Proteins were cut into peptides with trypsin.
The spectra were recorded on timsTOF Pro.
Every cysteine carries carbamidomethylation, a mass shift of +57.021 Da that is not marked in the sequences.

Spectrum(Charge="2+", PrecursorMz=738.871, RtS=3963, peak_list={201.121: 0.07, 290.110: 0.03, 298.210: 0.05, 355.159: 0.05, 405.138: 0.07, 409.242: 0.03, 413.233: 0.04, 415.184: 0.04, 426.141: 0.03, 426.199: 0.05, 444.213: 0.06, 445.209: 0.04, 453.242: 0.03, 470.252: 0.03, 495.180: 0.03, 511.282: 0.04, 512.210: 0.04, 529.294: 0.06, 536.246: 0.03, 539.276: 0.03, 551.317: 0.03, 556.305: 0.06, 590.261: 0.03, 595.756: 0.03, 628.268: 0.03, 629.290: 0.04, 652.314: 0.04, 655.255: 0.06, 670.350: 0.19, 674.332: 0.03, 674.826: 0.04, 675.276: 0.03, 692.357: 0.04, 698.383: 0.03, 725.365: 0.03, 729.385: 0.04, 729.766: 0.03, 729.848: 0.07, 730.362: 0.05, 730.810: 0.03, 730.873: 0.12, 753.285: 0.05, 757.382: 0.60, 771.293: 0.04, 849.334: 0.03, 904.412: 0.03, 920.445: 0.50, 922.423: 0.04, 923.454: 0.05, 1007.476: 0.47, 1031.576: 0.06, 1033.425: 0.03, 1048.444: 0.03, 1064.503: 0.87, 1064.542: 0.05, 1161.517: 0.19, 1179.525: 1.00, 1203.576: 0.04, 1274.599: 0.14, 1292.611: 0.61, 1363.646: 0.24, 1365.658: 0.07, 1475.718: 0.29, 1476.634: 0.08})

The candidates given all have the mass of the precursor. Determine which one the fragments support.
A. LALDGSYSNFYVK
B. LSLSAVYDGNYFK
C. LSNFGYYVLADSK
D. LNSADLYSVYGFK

A. Counting the matched b and y ions gives 14 for A, 2 for B, 2 for C and 1 for D.

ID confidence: 99%
Annotated peaks:
ion	m/z
b3	298.210
y3	409.242
b4	413.233
b5	470.252
int YSNF	512.210
b6-H2O	539.276
y4	556.305
y10++	590.261
y5	670.350
p-NH3++	730.362
y6	757.382
b9-NH3	904.412
y7	920.445
y8	1007.476
y9	1064.503
y10-H2O	1161.517
y10	1179.525
y11-H2O	1274.599
y11	1292.611
y12	1363.646